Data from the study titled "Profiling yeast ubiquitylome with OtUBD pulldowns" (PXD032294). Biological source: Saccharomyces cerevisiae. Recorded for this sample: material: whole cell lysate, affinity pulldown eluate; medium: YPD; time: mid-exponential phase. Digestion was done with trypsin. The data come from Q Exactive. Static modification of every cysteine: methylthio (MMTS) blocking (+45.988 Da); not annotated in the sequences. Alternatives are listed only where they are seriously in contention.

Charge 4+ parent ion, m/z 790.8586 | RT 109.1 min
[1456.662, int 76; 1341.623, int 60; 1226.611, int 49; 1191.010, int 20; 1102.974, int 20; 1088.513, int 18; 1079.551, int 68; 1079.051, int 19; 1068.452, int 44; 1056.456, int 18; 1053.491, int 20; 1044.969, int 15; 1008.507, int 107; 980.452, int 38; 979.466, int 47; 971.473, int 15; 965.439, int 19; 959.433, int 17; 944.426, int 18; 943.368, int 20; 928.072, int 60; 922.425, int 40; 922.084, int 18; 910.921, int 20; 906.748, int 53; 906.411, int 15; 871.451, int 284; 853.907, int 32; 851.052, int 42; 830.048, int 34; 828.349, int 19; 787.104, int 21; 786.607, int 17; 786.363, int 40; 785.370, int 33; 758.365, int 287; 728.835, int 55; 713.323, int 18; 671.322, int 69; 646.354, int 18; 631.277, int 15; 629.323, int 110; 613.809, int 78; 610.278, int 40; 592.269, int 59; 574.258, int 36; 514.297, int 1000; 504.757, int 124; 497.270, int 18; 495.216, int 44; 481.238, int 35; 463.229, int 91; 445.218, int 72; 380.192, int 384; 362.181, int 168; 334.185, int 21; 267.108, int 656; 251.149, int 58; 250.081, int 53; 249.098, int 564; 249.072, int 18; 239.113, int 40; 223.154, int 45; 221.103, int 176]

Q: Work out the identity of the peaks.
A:
514.297: y4
629.323: y5 +D
758.365: y6 +E
871.451: y7 +I
1008.507: y8 +H
504.757: y8^2
1079.551: y9 +A
1226.611: y10 +F
613.809: y10^2
1341.623: y11 +D
671.322: y11^2
1456.662: y12 +N[Deamidated]
728.835: y12^2
785.370: y13^2 +L
853.907: y14^2 +H
910.921: y15^2 +N
979.466: y16^2 +H
1088.513: y18^2 +AF
851.052: y22^3
965.439: y25^3 +LTE
267.108: b2 +EH
380.192: b3 +L
481.238: b4 +T
610.278: b5 +E
497.270: y4-NH3
249.098: b2-H2O
362.181: b3-H2O
463.229: b4-H2O
592.269: b5-H2O
1068.452: b19-NH3^2
239.113: a2
786.363: p-H2O^4
786.607: p-NH3^4
223.154: internal HL-CO
251.149: internal HL
495.216: internal HIED

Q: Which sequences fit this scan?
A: EHLTEGGNM[Oxidation]AFHNHLN[Deamidated]DFAHIEDPLER, near certain, 99%

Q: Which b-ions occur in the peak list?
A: b2, b3, b4 and b5.